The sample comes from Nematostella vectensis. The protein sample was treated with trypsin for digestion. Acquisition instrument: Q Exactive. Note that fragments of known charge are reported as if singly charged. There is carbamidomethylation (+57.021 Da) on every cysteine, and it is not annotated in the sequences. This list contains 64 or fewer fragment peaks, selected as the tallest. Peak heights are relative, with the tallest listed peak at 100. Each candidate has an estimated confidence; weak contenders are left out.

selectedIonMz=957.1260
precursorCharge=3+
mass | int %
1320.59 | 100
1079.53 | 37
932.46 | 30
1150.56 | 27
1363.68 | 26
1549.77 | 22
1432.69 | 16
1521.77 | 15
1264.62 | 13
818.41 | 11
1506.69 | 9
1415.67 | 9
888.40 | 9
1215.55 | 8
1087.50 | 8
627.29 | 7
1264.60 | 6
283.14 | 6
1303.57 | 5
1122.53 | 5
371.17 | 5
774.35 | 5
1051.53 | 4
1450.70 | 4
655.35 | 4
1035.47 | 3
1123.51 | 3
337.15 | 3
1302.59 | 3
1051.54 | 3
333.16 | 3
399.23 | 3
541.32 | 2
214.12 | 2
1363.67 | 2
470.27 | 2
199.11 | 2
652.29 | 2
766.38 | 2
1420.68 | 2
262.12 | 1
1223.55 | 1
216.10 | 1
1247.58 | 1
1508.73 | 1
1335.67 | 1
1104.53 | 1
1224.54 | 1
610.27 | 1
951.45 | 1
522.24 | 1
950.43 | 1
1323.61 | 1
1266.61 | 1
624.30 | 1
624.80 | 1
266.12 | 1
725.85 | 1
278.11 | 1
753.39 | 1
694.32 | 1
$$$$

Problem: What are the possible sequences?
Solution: RIEAAGGYNFANVSVPTSFNFGAQHQS, probability 0.99

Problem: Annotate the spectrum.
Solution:
internal-PT: 199.11
internal-NV: 214.12
y2-H2O: 216.10
internal-NF: 262.12
internal-QH: 266.12
internal-YN: 278.11
internal-NFA: 333.16
y3: 371.17
b3: 399.23
b4: 470.27
y6: 627.29
y12-NH3²⁺: 652.29
b7: 655.35
b14²⁺: 725.85
b15-H2O²⁺: 766.38
y7: 774.35
b8: 818.41
y8: 888.40
b9: 932.46
p-NH3³⁺: 951.45
y9: 1035.47
a10: 1051.53
b10: 1079.53
b11: 1150.56
y11: 1223.55
b12-NH3: 1247.58
b12: 1264.60
y12-H2O: 1302.59
y12-NH3: 1303.57
y12: 1320.59
a13: 1335.67
b13: 1363.68
b14-H2O: 1432.69
b14: 1450.70
y14: 1506.69
a15: 1521.77
b15: 1549.77

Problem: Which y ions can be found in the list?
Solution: y3, y6, y7, y8, y9, y11, y12 and y14.

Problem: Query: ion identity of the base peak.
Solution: m/z 1320.59, ion y12, the last 12 residues (PTSFNFGAQHQS), charge 1+.

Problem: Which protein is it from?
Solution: Importin N-terminal domain-containing protein (NEMVEDRAFT_v1g177781, A7RH01), residues 968 to 994.

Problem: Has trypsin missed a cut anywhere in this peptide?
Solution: The count is 1, after R1.